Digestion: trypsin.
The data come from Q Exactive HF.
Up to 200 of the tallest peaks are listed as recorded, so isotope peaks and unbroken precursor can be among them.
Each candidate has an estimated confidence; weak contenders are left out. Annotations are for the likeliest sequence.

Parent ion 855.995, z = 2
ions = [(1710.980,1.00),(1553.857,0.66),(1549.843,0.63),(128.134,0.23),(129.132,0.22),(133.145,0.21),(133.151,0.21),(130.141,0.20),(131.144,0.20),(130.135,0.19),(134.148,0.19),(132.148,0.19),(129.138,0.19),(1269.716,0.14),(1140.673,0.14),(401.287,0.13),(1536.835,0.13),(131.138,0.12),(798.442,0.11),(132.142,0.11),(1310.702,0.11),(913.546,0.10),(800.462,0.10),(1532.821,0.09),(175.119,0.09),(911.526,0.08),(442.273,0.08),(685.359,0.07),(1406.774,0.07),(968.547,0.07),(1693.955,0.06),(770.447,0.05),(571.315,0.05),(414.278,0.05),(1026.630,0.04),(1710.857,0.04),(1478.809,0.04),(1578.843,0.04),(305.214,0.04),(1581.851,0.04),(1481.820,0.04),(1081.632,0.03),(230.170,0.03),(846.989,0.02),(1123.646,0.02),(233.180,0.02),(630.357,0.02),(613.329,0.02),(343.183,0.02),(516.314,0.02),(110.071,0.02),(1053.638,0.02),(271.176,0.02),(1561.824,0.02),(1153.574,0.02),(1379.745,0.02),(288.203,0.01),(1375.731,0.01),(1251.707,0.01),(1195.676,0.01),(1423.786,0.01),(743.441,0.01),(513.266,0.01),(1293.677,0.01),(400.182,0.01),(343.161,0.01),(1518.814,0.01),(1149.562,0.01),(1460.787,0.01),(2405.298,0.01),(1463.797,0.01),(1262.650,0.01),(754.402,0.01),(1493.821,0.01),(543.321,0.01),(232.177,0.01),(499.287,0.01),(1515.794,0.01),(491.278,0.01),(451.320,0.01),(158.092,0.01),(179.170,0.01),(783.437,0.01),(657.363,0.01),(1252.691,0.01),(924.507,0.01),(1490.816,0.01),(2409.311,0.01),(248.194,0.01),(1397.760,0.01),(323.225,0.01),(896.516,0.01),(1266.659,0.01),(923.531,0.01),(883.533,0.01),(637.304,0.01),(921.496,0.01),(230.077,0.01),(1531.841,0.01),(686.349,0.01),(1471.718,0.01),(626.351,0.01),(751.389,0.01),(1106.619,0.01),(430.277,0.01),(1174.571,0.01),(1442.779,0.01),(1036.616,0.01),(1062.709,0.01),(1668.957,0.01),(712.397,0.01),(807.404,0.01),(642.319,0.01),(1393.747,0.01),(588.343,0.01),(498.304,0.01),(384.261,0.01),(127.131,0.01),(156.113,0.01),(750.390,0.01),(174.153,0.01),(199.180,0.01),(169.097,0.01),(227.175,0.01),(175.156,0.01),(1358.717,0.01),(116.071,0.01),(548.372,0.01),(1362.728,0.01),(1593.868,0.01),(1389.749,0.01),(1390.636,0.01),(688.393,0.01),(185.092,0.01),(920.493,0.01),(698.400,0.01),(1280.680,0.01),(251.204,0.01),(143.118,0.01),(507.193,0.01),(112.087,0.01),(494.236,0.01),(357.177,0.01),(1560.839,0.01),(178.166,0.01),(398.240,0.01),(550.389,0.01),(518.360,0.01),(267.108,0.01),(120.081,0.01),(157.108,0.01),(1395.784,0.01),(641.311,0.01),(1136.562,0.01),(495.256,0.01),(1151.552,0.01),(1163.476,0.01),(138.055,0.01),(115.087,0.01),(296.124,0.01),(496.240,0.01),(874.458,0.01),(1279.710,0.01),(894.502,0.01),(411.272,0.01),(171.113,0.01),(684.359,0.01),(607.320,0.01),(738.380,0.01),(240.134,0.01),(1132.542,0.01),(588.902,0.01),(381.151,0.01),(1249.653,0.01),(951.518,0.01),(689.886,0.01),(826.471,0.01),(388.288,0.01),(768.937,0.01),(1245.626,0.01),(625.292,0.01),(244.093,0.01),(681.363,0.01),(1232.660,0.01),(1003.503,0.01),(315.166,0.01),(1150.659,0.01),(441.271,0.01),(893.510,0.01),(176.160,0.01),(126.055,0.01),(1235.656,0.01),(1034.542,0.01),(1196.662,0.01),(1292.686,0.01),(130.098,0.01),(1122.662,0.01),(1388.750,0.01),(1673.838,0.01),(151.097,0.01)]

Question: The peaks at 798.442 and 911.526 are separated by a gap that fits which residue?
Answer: The peaks are 113.084 apart, matching leucine or isoleucine (L/I) with residue mass 113.084.

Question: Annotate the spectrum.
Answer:
110.071: imm. H
112.087: imm. R-NH3
127.131: reporter
128.134: reporter
129.132: reporter
129.138: reporter
130.135: reporter
130.141: reporter
131.138: reporter
131.144: reporter
132.142: reporter
132.148: reporter
133.145: reporter
133.151: reporter
134.148: reporter
157.108: y1-H2O
158.092: y1-NH3
175.119: y1
271.176: y2-NH3
288.203: y2
305.214: intact tag
343.161: int IND
357.177: int ENI
384.261: y3-NH3
398.240: int NIIG
400.182: int GIND
401.287: y3
414.278: a1
442.273: b1
498.304: y4-H2O
499.287: y4-NH3
516.314: y4
543.321: a2
571.315: b2
613.329: y5-NH3
626.351: y11-H2O 2+
630.357: y5
657.363: a3
685.359: b3
712.397: b10 2+
743.441: y6
768.937: b11 2+
770.447: a4
783.437: y7-NH3
798.442: b4
800.462: y7
846.989: prec-H2O 2+
883.533: a5
893.510: b5-H2O
894.502: b5-NH3
896.516: y8-NH3
911.526: b5
913.546: y8
951.518: b6-NH3
968.547: b6
1026.630: y9
1053.638: a7
1081.632: b7
1122.662: y10-H2O
1123.646: y10-NH3
1140.673: y10
1195.676: b8
1251.707: y11-H2O
1252.691: y11-NH3
1269.716: y11
1292.686: b9-H2O
1293.677: b9-NH3
1310.702: b9
1395.784: a10
1423.786: b10
1710.980: prec

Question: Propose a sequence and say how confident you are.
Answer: (tmtpro)-HENIIGINDIIR
Estimated probability: 0.99

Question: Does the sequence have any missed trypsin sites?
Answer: No.

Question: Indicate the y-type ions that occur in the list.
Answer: y1, y2, y3, y4, y5, y6, y7, y8, y9, y10 and y11.

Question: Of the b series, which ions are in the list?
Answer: b1, b2, b3, b4, b5, b6, b7, b8, b9, b10 and b11.